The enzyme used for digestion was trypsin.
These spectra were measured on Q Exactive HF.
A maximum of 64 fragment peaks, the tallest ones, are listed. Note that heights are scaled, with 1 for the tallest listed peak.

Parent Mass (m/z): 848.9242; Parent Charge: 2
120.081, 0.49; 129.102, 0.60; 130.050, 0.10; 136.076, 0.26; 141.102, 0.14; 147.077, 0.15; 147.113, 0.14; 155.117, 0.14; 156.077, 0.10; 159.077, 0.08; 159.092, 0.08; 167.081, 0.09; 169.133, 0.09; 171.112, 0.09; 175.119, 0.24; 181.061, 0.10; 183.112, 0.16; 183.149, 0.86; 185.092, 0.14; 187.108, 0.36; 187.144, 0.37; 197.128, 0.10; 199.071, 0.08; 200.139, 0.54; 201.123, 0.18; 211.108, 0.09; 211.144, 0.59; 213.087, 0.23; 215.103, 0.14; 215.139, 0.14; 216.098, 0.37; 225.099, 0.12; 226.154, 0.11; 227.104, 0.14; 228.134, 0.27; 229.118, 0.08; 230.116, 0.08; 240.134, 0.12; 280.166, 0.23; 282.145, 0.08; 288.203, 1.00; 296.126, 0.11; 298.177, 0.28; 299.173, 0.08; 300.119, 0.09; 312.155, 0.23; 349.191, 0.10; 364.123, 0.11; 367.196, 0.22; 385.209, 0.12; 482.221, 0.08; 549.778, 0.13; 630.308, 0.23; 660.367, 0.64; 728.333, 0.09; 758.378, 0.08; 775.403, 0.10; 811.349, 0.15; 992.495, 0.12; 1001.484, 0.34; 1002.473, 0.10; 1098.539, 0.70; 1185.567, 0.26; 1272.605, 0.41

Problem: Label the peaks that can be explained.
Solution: 175.119 (y1 +R); 288.203 (y2 +L); 660.367 (y6); 775.403 (y7 +D); 1001.484 (y9 +PE); 1098.539 (y10 +P); 549.778 (y10^2+); 1185.567 (y11 +S); 1272.605 (y12 +S); 215.103 (b2 +DV); 312.155 (b3 +P); 758.378 (y7-NH3); 187.108 (a2); 280.166 (PLS-H2O internal); 282.145 (SPP internal); 298.177 (PLS internal); 385.209 (PLSS internal)

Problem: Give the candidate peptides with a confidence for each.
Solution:
1. DVPLSSPPEDGISDLR (prob. 99%)

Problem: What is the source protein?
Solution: WD40 repeat protein poxJ (AFUA_1G09020, Q4WTK1, Aspergillus fumigatus), residues 26 to 41 (not unique: other genes encoding it, 1).

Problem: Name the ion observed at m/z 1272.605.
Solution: m/z 1272.605 is labelled y12, which refers to the last 12 residues (SSPPEDGISDLR), charge 1+.

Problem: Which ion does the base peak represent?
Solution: The annotation at m/z 288.203 is y2, which stands for the last 2 residues (LR), charge 1+.

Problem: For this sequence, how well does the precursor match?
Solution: The calculated m/z equals 848.9230; accordingly, the error equals +1.4 ppm.